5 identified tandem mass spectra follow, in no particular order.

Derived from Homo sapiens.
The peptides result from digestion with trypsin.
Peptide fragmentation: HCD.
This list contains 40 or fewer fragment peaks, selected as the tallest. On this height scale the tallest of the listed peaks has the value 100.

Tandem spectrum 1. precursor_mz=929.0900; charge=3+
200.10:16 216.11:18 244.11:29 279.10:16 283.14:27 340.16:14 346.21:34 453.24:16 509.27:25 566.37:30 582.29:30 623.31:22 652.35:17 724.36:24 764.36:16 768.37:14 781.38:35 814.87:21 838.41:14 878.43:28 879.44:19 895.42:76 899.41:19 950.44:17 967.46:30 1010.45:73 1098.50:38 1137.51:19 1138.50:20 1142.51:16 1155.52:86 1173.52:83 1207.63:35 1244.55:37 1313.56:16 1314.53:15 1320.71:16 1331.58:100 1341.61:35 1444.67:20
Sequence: QAPGQGLEWMGWISAYN[Deamidated]GNTNYAQK (prob. 99%)
Modifications: deamidation on N17
Mass error: -4.3 ppm
Share of listed intensity explained: 82%
Bond coverage: 17 of 24
Protein: Immunoglobulin heavy variable 1-18 (IGHV1-18, A0A0C4DH31)
Neutral mass: 2784.248 Da
Fragment matches: 200.10 b2, 216.11 int. GW-CO, 244.11 int. GW, 279.10 int. YN[Deamidated], 283.14 int. PGQ, 340.16 int. PGQG, 346.21 y3, 453.24 int. PGQGL, 509.27 y4, 582.29 int. PGQGLE, 623.31 y5, 652.35 b7, 724.36 y6, 764.36 b8-NH3, 781.38 b8, 838.41 y7, 895.42 y8, 950.44 b9-NH3, 967.46 b9, 1010.45 y9, 1098.50 b10, 1137.51 b11-H2O, 1138.50 b11-NH3, 1155.52 b11, 1173.52 y10, 1244.55 y11, 1313.56 y12-H2O, 1331.58 y12, 1341.61 b12, 1444.67 y13

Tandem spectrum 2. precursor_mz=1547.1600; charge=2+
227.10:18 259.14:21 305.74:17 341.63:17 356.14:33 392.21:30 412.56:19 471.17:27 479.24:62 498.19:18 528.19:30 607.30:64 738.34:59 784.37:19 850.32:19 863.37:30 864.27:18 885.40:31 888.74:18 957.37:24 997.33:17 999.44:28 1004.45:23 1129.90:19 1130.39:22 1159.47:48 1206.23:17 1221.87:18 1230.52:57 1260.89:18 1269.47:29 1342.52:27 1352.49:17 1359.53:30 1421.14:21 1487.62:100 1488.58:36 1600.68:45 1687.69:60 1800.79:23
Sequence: GTGAGGDSGPEEDYLSLGAEAC[Carbamidomethyl]NFMQSSSAK (prob. 90%)
Modifications: carbamidomethylation on C22
Mass error: +2.6 ppm
Share of listed intensity explained: 55%
Bond coverage: 11 of 30
Protein: Synaptopodin-2 (SYNPO2, Q9UMS6)
Neutral mass: 3092.305 Da
Fragment matches: 227.10 int. PE, 356.14 int. PEE, 392.21 y4, 471.17 int. PEED, 479.24 y5, 498.19 b7-H2O, 607.30 y6, 738.34 y7, 885.40 y8, 999.44 y9, 1159.47 y10, 1230.52 y11, 1342.52 y12-NH3, 1487.62 y14, 1600.68 y15, 1800.79 y17

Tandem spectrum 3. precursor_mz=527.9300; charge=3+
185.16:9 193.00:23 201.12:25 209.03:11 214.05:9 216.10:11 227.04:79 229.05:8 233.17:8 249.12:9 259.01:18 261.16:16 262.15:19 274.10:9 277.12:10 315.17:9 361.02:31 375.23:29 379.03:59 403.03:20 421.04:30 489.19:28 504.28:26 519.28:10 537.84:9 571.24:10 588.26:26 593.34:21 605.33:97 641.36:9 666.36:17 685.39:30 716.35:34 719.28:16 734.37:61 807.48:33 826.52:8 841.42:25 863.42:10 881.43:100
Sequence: SGESQVLFETEISR (prob. 99%)
Modifications: none
Mass error: -0.0 ppm
Share of listed intensity explained: 53%
Bond coverage: 9 of 13
Protein: Heat shock 70 kDa protein 13 (HSPA13, P48723)
Neutral mass: 1580.768 Da
Fragment matches: 201.12 int. IS, 216.10 int. SQ, 233.17 int. LF-CO, 249.12 int. FE-CO, 261.16 int. LF, 262.15 y2, 274.10 b3, 277.12 int. FE, 315.17 int. SQV, 375.23 y3, 489.19 b5, 504.28 y4, 571.24 b6-NH3, 588.26 b6, 605.33 y5, 716.35 y6-H2O, 734.37 y6, 863.42 y7-H2O, 881.43 y7

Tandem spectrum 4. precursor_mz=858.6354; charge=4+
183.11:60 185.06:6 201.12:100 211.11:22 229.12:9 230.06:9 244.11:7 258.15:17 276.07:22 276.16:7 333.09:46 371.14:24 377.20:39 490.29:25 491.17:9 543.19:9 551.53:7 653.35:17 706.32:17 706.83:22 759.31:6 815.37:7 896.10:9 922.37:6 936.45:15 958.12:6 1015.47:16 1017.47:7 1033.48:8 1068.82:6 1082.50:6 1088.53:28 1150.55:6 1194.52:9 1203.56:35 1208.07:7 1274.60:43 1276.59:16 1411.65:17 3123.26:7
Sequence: EVC[Carbamidomethyl]DGWSLANHEYFALQHADSSNFYITEK (prob. 90%)
Modifications: carbamidomethylation on C3
Mass error: -2.2 ppm
Share of listed intensity explained: 70%
Bond coverage: 10 of 28
Protein: Engulfment and cell motility protein 1 (ELMO1, Q92556)
Neutral mass: 3430.512 Da
Fragment matches: 201.12 a2, 211.11 b2-H2O, 229.12 b2, 244.11 int. GW, 258.15 y2-H2O, 276.07 int. C[Carbamidomethyl]D, 276.16 y2, 333.09 int. C[Carbamidomethyl]DG, 371.14 b3-H2O, 377.20 y3, 490.29 y4, 543.19 b5-H2O, 653.35 y5, 706.32 y12²⁺, 706.83 y12²⁺ isotope, 1088.53 y9, 1150.55 y19²⁺, 1203.56 y10, 1274.60 y11, 1411.65 y12

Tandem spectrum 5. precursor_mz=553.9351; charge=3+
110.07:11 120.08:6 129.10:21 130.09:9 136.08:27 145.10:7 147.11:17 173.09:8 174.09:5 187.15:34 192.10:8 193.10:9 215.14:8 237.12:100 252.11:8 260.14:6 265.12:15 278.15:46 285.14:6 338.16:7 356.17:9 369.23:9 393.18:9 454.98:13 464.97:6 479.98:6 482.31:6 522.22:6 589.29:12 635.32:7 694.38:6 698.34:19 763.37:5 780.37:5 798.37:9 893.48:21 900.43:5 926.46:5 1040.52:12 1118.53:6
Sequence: TYAFHNKYLEDMK (prob. 99%)
Modifications: none
Mass error: +4.3 ppm
Share of listed intensity explained: 68%
Bond coverage: 10 of 12
Protein: Serpin B10 (SERPINB10, P48595)
Neutral mass: 1658.783 Da
Fragment matches: 110.07 immonium H, 120.08 immonium F, 129.10 y1-H2O, 130.09 y1-NH3, 136.08 immonium Y, 147.11 y1, 237.12 a2, 252.11 int. HN, 260.14 y2-H2O, 265.12 b2, 278.15 y2, 285.14 int. FH, 356.17 int. AFH, 393.18 y3, 522.22 y4, 589.29 y9²⁺, 635.32 y5, 698.34 y11²⁺, 780.37 y6-H2O, 798.37 y6, 926.46 y7, 1040.52 y8